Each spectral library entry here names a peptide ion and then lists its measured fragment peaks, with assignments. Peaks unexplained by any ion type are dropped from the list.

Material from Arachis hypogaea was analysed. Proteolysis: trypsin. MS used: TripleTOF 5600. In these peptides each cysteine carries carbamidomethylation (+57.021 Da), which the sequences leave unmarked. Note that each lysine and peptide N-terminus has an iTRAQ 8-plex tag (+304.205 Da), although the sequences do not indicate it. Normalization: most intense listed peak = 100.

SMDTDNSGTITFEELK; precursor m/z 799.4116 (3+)
305.210 33 tag ion
392.246 13 b1
451.311 100 y1
523.280 14 b2
564.408 19 y2
638.307 33 b3
693.450 19 y3
854.378 20 b5
969.547 12 y5
1112.490 15 b8
1195.529 12 b9-H2O
1213.537 14 b9
Confidence: confident

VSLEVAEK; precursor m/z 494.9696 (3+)
102.054 13 immonium E
173.092 13 int(AE-CO)
201.086 8 int(AE)
404.280 80 b1
451.314 100 y1
463.310 8 a2
473.296 62 b2-H2O
491.314 60 b2
562.350 21 y2-H2O
576.400 16 a3
580.372 23 y2
586.380 26 b3-H2O
604.396 43 b3
651.402 33 y3
732.453 7 y4-H2O
733.435 90 b4
832.497 14 b5
Confidence: confident

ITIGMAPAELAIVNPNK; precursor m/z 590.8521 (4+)
298.144 42 int(PAE)
305.216 34 tag ion
418.299 95 b1
451.323 67 y1
501.338 12 b2-H2O
519.352 39 b2
565.362 39 y2
632.434 12 b3
662.418 17 y3
689.453 100 b4
776.464 18 y4
820.484 16 b5
891.515 14 b6
Confidence: confident